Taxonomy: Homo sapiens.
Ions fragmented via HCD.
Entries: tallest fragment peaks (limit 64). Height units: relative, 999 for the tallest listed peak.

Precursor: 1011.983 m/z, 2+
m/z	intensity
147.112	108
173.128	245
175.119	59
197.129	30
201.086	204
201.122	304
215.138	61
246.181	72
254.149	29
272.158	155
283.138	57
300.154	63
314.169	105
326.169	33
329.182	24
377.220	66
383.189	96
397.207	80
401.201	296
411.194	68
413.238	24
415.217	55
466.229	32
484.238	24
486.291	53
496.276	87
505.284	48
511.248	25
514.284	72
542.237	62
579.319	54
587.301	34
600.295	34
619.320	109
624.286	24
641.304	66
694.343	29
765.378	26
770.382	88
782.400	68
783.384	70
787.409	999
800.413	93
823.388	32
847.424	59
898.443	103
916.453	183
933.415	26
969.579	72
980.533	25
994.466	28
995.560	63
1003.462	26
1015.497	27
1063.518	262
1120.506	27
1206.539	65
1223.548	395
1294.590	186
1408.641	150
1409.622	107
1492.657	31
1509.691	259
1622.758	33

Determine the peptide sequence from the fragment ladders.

Converting the precursor at m/z 1011.983 (2+) to neutral mass gives 2021.951 Da.

Take water plus a proton (19.018) as the start and read the y series from the C-terminus:
y1 147.112: +128.094 = K
y2 246.181: +99.069 = V
y3 377.220: +131.039 = M
y4 505.284: +128.064 = Q
y5 619.320: +114.036 = N
y7 787.409: +168.089 = tentatively A + P, order unknown
y8 916.453: +129.044 = E
y9 1063.518: +147.065 = F
y10 1223.548: +160.030 = C(+57.02)
y11 1294.590: +71.042 = A
y12 1408.641: +114.051 = N
y14 1622.758: +214.117 = tentatively L/I + T, order unknown
Last y ion to MH+: 400.20 = an unassigned stretch

With a proton (1.007) as the starting point, the b ladder from the N-terminus reads:
b2 201.122: +200.115 = tentatively L/I + S, or T + V, order unknown
b3 272.158: +71.036 = A
b4 401.201: +129.043 = E
b5 514.284: +113.083 = L/I
b(n) 800.413: +286.129 = an unassigned stretch

Given the precursor mass, the b ion at 514.284 and the y ion at 1408.641 break bonds that are 101.04 apart: T

Result: [200.115 Da]AELTNAC[Carbamidomethyl]FE[168.089 Da]NQMVK, incomplete where a mass is shown. L stands for leucine or isoleucine, which have the same mass.

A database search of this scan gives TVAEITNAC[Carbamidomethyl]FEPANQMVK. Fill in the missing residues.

200.115 = TV (calculated 200.116)
168.089 = PA (calculated 168.090)
The whole peptide comes to 2021.955 Da, against 2021.951 measured.

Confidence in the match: 99%
Interpreted peaks: 787.409 y(7); 1223.548 y(10); 201.122 b(2); 401.201 b(4); 1063.518 y(9); 173.128 a(2); 201.086 int AE; 1294.590 y(11); 916.453 y(8); 272.158 b(3); 1408.641 y(12); 619.320 y(5); 147.112 y(1); 314.169 int AEI; 898.443 y(8)-H2O; 383.189 b(4)-H2O; 800.413 b(8); 770.382 y(7)-NH3; 496.276 b(5)-H2O; 514.284 b(5); 246.181 y(2); 783.384 b(8)-NH3; 411.194 int PANQ; 782.400 b(8)-H2O; 641.304 int PANQMV; 377.220 y(3); 300.154 int VAE; 542.237 int PANQM; 215.138 int IT; 283.138 int PAN; 415.217 int AEIT; 486.291 a(5); 505.284 y(4); 1622.758 y(14); 1492.657 y(13)-NH3; 197.129 int IT-H2O; 254.149 b(3)-H2O; 1003.462 precursor-NH3^2; 413.238 int VAEI; 329.182 int ITN